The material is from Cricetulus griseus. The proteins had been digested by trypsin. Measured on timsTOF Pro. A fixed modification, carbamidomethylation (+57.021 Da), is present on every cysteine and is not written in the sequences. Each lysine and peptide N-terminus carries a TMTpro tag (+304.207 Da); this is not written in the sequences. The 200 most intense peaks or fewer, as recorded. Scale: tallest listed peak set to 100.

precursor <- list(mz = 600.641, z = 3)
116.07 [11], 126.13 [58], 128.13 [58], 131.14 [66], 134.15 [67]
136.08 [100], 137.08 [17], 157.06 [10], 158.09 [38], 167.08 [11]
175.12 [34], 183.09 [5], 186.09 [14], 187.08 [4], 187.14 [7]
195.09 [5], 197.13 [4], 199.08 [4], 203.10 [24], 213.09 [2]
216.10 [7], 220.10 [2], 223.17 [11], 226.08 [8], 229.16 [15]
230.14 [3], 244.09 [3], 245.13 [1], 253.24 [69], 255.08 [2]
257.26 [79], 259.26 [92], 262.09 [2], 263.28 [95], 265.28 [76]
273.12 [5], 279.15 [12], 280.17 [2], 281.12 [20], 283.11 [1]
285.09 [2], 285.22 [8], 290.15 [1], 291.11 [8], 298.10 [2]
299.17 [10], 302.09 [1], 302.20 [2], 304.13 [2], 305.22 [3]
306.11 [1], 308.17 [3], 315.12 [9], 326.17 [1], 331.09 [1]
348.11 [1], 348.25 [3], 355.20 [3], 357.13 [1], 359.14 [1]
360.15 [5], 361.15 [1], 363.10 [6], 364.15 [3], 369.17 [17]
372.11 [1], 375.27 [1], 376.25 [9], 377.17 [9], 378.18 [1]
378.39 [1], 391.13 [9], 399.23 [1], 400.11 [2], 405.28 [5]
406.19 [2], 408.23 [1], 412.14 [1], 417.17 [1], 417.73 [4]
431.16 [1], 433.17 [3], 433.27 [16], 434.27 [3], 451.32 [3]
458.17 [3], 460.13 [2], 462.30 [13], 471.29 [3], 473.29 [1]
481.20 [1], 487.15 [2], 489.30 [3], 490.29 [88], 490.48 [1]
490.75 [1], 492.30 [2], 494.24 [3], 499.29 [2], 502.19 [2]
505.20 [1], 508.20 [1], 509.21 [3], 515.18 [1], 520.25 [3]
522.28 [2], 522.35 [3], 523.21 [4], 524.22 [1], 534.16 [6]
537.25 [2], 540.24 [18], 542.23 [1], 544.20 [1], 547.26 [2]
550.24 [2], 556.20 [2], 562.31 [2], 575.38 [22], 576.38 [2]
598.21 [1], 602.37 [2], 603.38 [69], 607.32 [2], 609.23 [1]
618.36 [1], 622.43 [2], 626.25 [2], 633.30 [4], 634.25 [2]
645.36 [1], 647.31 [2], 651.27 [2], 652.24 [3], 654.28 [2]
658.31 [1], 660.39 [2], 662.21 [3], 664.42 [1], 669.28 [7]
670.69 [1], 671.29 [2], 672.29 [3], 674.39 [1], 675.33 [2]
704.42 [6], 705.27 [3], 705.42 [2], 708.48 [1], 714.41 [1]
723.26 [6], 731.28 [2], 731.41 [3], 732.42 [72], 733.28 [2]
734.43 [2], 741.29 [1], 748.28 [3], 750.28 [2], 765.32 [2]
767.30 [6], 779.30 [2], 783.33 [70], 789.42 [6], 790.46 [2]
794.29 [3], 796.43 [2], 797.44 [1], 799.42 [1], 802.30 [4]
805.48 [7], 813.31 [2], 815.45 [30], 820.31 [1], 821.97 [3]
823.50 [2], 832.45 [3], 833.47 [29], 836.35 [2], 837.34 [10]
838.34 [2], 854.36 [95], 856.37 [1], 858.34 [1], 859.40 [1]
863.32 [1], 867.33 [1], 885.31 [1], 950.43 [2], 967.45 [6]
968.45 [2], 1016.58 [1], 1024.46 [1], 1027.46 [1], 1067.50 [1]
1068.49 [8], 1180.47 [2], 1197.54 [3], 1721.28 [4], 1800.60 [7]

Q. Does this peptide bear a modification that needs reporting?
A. No, none to report.

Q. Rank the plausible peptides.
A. AGGIETIANEYSDR
Match confidence: 99%

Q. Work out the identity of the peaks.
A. tag reporter (126.13), tag reporter (128.13), tag reporter (131.14), tag reporter (134.15), imm Y (136.08), y1-17 (158.09), y1 (175.12), internal NE-28 (216.10), internal NE-18 (226.08), internal NE (244.09), y2-17 (273.12), y2 (290.15), a1 (348.25), y3-17 (360.15), b1 (376.25), y3 (377.17), y3 13C (378.18), a2 (405.28), b2 (433.27), b2 13C (434.27), a3 (462.30), b3 (490.29), y4-17 (523.21), y4-17 13C (524.22), y4 (540.24), a4 (575.38), a4 13C (576.38), b4 (603.38), y11-17^2 (647.31), y5-18 (651.27), y5-17 (652.24), y5 (669.28), a5 (704.42), b5-18 (714.41), b5 (732.42), y6-18 (765.32), y6 (783.33), b6-18 (815.45), b6 (833.47), y7-18 (836.35), y7-17 (837.34), y7-17 13C (838.34), y7 (854.36), y8-17 (950.43), y8 (967.45), y8 13C (968.45), y9 (1068.49), y10 (1197.54)

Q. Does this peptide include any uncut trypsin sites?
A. None present.